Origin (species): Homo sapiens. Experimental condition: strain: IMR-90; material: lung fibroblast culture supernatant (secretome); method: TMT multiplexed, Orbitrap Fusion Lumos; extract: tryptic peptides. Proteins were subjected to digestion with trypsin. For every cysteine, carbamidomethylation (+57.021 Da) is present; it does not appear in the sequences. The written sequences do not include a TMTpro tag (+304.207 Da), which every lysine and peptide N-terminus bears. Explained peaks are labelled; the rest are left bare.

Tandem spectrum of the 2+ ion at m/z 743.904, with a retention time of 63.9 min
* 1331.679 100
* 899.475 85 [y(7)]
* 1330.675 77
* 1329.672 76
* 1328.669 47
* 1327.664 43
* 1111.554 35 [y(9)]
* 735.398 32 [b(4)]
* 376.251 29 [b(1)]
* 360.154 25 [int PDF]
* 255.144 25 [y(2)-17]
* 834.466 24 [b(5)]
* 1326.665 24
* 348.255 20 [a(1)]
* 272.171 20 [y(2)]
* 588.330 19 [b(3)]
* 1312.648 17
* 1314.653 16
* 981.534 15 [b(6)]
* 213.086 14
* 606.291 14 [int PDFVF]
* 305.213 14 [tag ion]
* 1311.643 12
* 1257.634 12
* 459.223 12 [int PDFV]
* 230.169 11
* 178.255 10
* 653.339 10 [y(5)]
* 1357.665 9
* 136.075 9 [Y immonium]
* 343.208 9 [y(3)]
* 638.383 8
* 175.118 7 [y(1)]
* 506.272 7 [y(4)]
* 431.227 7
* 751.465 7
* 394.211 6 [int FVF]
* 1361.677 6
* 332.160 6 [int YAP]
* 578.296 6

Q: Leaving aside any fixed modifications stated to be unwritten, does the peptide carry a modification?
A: No reportable modification.

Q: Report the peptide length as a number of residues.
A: Number of residues: 10.

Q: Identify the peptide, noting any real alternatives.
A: APDFVFYAPR (high)

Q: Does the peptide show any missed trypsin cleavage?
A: None.

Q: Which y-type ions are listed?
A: y1, y2, y3, y4, y5, y7 and y9.

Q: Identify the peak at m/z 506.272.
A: The ion y(4) accounts for m/z 506.272: the last 4 residues (YAPR), charge 1+.

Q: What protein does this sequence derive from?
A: Moesin (MSN, P26038), residues 264 to 273; number of other genes with the same peptide: 2.